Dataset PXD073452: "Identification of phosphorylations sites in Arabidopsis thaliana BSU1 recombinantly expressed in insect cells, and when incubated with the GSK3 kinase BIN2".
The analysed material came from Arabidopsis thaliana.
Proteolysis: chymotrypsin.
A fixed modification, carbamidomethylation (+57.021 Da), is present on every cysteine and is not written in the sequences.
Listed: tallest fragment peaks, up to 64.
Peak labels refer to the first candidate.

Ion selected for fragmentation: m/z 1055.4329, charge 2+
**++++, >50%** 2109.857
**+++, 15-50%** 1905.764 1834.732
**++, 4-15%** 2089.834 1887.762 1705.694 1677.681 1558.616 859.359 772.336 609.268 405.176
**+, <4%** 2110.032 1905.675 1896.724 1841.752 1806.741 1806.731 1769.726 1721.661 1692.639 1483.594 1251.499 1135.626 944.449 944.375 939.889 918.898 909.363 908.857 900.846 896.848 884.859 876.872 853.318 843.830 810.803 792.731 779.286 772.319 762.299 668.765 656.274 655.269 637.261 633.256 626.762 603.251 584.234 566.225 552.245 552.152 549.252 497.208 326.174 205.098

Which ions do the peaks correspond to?
205.098 -> y(1), 405.176 -> y(3), 552.245 -> y(4), 609.268 -> y(5), 772.336 -> y(6), 859.359 -> y(7), 633.256 -> b(5), 762.299 -> b(6), 1251.499 -> b(10), 1558.616 -> b(13), 1705.694 -> b(14), 1834.732 -> b(15), 1905.764 -> b(16), 326.174 -> b(3)-H2O, 1483.594 -> b(12)-H2O, 908.857 -> b(15)-H2O++, 909.363 -> b(15)-NH3++, 1887.762 -> b(16)-H2O, 944.375 -> b(16)-H2O++, 1677.681 -> a(14), 1806.731 -> a(15), 2109.857 -> parent, 497.208 -> int. YGFE

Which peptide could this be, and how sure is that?
LTECEERM(ox)GESYGFEAW (confidence 99%)

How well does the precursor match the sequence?
A theoretical m/z of 1055.4301 puts the error at +2.7 ppm.

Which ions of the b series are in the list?
b5, b6, b10, b13, b14, b15 and b16.